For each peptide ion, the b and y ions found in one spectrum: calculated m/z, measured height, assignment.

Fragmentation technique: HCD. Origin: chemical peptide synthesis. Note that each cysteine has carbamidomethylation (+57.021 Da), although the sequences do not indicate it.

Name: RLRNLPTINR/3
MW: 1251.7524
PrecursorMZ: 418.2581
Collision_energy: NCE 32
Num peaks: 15
175.119 423 y1
213.650 192 b3^2
270.672 307 b4^2
289.162 77 y2
300.677 192 y5^2
327.214 115 b5^2
402.246 192 y3
426.264 384 b7^2
482.806 115 b8^2
503.294 461 y4
539.828 230 b9^2
548.833 269 y9^2
600.346 999 y5
713.430 115 y6
827.473 77 y7

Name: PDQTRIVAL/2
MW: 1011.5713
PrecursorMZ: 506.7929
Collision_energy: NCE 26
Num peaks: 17
132.102 699 y1
203.139 999 y2
213.087 759 b2
299.651 190 b5^2
302.207 90 y3
341.146 240 b3
356.193 470 b6^2
405.727 579 b7^2
441.246 430 b8^2
571.393 80 y5
598.294 160 b5
672.440 230 y6
711.378 310 b6
800.499 260 y7
810.447 390 b7
881.484 110 b8
915.526 240 y8

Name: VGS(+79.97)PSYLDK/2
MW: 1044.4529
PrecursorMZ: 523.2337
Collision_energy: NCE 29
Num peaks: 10
147.113 250 y1
157.097 220 b2
262.140 210 y2
324.096 370 b3
361.690 180 y6^2
375.224 170 y3
538.287 190 y4
625.319 180 y5
722.372 999 y6
946.392 480 y8

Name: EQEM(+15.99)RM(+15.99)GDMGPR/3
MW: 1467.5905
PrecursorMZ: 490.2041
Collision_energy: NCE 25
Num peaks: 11
258.108 70 b2
272.172 50 y2
329.193 320 y3
460.234 360 y4
468.213 390 y8^2
541.731 579 y9^2
575.261 120 y5
606.252 999 y10^2
632.282 170 y6
670.281 50 y11^2
779.317 40 y7

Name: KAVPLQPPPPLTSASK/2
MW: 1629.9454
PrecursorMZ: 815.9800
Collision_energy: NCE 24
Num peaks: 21
147.113 30 y1
234.145 40 y2
299.208 240 b3
305.182 10 y3
392.214 30 y4
509.345 40 b5
620.377 90 b12^2
637.403 619 b6
666.880 350 y13^2
703.398 20 y7
716.414 100 y14^2
734.456 40 b7
800.451 40 y8
897.504 80 y9
994.557 999 y10
1122.615 30 y11
1138.698 30 b11
1235.699 10 y12
1332.752 270 y13
1397.815 30 b14
1484.847 10 b15

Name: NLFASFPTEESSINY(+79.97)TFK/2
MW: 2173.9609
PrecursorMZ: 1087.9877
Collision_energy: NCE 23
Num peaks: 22
228.134 110 b2
375.203 240 b3
395.229 20 y3
446.240 160 b4
533.272 120 b5
638.259 20 y4
680.340 160 b6
748.321 110 y12^2
752.302 90 y5
821.855 90 y13^2
865.371 30 y14^2
900.890 70 y15^2
952.418 70 y7
974.424 170 y16^2
1039.450 70 y8
1168.492 90 y9
1297.535 30 y10
1398.583 30 y11
1495.635 999 y12
1642.704 100 y13
1729.736 120 y14
1800.773 70 y15

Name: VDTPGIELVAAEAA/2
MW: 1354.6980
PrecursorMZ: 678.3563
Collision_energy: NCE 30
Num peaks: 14
161.092 999 y2
215.103 679 b2
316.150 549 b3
361.172 130 y4
432.209 110 y5
470.225 60 b5
531.277 50 y6
583.309 250 b6
712.351 270 b7
825.435 519 b8
924.504 559 b9
995.541 440 b10
1040.562 110 y11
1195.620 90 b12

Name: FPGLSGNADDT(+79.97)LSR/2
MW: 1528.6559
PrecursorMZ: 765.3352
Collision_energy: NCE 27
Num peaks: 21
175.119 100 y1
245.128 220 b2
262.151 220 y2
302.150 300 b3
375.235 220 y3
415.234 230 b4
502.266 110 b5
556.249 70 y4
558.222 40 y10^2
671.276 110 y5
673.330 130 b7
691.801 999 y13^2
744.367 50 b8
786.303 90 y6
857.340 120 y7
859.394 140 b9
971.383 40 y8
974.421 110 b10
1028.404 250 y9
1115.437 529 y10
1285.542 210 y12

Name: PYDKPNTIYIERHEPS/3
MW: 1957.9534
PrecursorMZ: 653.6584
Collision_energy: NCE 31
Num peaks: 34
106.050 140 y1
203.103 999 y2
261.123 140 b2
313.156 90 y5^2
376.150 260 b3
377.678 20 y6^2
408.698 80 b7^2
434.220 60 y7^2
465.240 60 b8^2
469.204 50 y4
504.245 150 b4
515.751 120 y8^2
546.772 60 b9^2
572.293 30 y9^2
601.298 40 b5
622.817 30 y10^2
625.305 160 y5
679.839 30 y11^2
728.365 420 y12^2
745.886 40 b12^2
754.348 250 y6
792.412 190 y13^2
814.415 110 b13^2
816.389 100 b7
849.926 270 y14^2
867.432 260 y7
878.936 370 b14^2
929.473 50 b8
931.458 240 y15^2
1030.495 529 y8
1092.536 40 b9
1143.579 50 y9
1244.627 30 y10
1455.723 60 y12

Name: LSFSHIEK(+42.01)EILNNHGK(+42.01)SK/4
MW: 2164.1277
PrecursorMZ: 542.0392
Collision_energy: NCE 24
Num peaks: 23
201.123 80 b2
413.712 20 y7^2
461.272 20 y4
470.254 40 y8^2
492.761 20 b8^2
526.796 40 y9^2
557.282 10 b9^2
577.644 60 y14^3
591.317 30 y10^2
598.331 10 y5
606.655 120 y15^3
655.678 709 y16^3
676.370 30 y11^2
684.688 999 y17^3
685.367 190 b6
712.374 20 y6
740.891 40 y12^2
797.433 40 y13^2
826.417 20 y7
865.963 20 y14^2
909.479 10 y15^2
939.501 20 y8
1113.557 20 b9

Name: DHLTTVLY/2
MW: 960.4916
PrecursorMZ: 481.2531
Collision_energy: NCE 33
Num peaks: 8
182.081 999 y1
253.093 440 b2
295.165 250 y2
366.177 460 b3
467.225 200 b4
568.273 270 b5
667.341 300 b6
780.425 60 b7

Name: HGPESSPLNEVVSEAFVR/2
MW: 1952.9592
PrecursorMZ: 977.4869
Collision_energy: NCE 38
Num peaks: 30
175.119 330 y1
195.088 999 b2
274.187 80 y2
421.183 230 b4
421.256 90 y3
492.293 380 y4
508.215 90 b5
524.738 70 b10^2
574.273 20 b11^2
595.247 150 b6
621.336 80 y5
680.367 50 y12^2
708.367 350 y6
805.384 40 b8
807.436 360 y7
880.447 50 y16^2
906.504 430 y8
919.427 50 b9
1035.547 260 y9
1048.469 100 b10
1147.538 60 b11
1149.590 340 y10
1246.606 50 b12
1262.674 150 y11
1359.727 989 y12
1446.759 280 y13
1533.791 230 y14
1662.833 70 y15
1759.886 100 y16
1816.908 50 y17

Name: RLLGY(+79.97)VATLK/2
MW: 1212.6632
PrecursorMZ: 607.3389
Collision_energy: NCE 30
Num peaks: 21
147.113 999 y1
260.197 729 y2
270.192 210 b2
342.167 50 b5^2
361.245 330 y3
383.277 190 b3
391.702 100 b6^2
427.220 130 b7^2
432.282 100 y4
440.298 40 b4
477.744 230 b8^2
531.350 50 y5
534.286 10 b9^2
683.328 300 b5
782.396 400 b6
831.401 140 y7
853.433 679 b7
944.485 170 y8
954.481 609 b8
1057.569 70 y9
1067.565 460 b9